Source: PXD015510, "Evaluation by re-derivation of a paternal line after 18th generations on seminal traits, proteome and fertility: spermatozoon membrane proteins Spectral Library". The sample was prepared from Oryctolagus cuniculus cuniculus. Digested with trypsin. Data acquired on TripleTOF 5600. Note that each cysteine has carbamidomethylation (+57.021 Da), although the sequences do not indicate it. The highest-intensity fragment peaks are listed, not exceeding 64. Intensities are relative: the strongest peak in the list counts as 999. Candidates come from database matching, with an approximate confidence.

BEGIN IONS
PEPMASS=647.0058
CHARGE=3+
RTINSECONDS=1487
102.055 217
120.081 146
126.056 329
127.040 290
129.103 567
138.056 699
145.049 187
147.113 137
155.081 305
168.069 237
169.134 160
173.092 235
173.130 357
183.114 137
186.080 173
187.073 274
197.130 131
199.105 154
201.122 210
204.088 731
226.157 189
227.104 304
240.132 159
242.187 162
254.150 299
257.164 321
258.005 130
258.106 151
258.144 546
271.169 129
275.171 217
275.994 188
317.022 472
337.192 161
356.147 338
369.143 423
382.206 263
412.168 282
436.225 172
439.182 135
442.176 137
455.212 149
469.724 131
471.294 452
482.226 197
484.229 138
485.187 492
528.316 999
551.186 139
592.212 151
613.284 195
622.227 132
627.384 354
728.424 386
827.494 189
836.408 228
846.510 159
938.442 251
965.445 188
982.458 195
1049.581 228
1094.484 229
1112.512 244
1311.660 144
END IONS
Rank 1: EAGELKPEEEVTVGPVQK
P(correct): 0.99
Alternative assignments: none found
Modified residues: none | Theoretical neutral mass: 1937.9946 Da | Explained intensity: 45% | Cleavages seen: 9 of 17 | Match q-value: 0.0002 | Source protein: Coatomer subunit beta (COPB1, G1SDA4) | Position in protein: 496-513
Ion assignments: 528.316 y5+; 129.103 y1-H2O+; 258.144 y2-NH3+; 485.187 internal-PEEE; 471.294 y4+; 369.143 b4-H2O+; 728.424 y7+; 627.384 y6+; 356.147 internal-PEE; 254.150 internal-VGP; 382.206 internal-GPVQ; 1112.512 b10+; 173.092 a2+; 1094.484 b10-H2O+; 836.408 b8-H2O+; 102.055 a1+; 275.171 y2+; 482.226 b5-H2O+; 827.494 y8+; 965.445 b9-H2O+; 258.106 b3+; 1311.660 y12+; 147.113 y1+